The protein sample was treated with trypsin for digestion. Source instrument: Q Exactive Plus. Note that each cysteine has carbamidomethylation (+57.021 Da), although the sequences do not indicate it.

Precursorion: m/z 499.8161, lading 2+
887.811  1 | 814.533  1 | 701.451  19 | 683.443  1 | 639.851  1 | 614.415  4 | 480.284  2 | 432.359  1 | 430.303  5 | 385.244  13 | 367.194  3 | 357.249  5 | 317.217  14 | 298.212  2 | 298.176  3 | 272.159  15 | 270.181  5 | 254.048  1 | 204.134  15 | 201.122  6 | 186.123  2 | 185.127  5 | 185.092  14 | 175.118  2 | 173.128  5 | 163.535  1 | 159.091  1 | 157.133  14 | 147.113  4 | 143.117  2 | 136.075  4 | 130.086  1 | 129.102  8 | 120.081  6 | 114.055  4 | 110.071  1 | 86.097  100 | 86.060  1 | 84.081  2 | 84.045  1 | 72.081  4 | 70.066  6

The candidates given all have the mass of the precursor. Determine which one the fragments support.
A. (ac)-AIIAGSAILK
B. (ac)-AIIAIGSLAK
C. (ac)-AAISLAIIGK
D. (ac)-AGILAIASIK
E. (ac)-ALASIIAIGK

Which one? C, (ac)-AAISLAIIGK. Matched b and y ions: 2 for A, 2 for B, 10 for C, 2 for D and 7 for E.

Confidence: 99%
Ion assignments: 86.097 (L/I immonium), 701.451 (y7), 204.134 (y2), 272.159 (int(AIS)), 185.092 (b2), 317.217 (y3), 157.133 (int(AI-CO)), 385.244 (int(AISL)), 129.102 (y1-H2O), 201.122 (int(IS)), 173.128 (int(IS-CO)), 430.303 (y4), 270.181 (a3), 185.127 (int(AI)), 614.415 (y6), 147.113 (y1), 114.055 (b1), 298.176 (b3), 367.194 (b4-H2O), 298.212 (int(LAI)), 84.081 (K-NH3 immonium), 480.284 (b5-H2O), 186.123 (y2-H2O), 814.533 (y8), 130.086 (y1-NH3), 86.060 (a1), 683.443 (y7-H2O)